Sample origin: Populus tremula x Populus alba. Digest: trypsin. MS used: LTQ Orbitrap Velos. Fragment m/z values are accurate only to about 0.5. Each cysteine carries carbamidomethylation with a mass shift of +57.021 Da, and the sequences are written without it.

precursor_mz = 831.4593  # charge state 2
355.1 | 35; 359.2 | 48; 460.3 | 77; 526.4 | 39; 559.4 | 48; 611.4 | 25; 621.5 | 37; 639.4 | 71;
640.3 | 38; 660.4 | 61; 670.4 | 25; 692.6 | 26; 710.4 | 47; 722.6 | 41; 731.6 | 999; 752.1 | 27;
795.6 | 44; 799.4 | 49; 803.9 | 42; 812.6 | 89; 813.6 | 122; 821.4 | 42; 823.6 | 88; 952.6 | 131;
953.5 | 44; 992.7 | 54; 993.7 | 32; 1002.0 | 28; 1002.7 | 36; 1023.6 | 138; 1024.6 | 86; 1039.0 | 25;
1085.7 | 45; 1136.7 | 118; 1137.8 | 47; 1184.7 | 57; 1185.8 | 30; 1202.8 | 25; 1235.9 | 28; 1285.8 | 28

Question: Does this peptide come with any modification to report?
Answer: None to report.

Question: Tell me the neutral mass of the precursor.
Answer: 1660.904 Da, which is the difference m/z − 1.00728 multiplied by 2.

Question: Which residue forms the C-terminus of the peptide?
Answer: The residue is arginine (R).

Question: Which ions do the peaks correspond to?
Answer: y3 359.2; y4 460.3; y5 559.4; y6 660.4; y7 823.6; y8 952.6; y9 1023.6; y10 1136.7; y11 1235.9; y13++ 731.6; b5 526.4; b6 639.4; b7 710.4; b9 1002.7; b11 1202.8; b6-H2O 621.5; b8-H2O 821.4; b10-H2O 1085.7; b11-H2O 1184.7; b12-H2O 1285.8; a6 611.4; b6 13C 640.3; y8 13C 953.5; y9 13C 1024.6; y10 13C 1137.8; b11-H2O 13C 1185.8

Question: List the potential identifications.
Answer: VTPEVIAEYTVTALR [99%]

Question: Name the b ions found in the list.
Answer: b5, b6, b7, b9 and b11.

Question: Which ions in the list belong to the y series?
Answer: y3, y4, y5, y6, y7, y8, y9, y10, y11 and y13.

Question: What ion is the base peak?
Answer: Ion y13++ is the peak at m/z 731.6: the last 13 residues (PEVIAEYTVTALR), charge 2+.

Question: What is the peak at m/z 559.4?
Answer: At m/z 559.4: y5, corresponding to the last 5 residues (VTALR), charge 1+.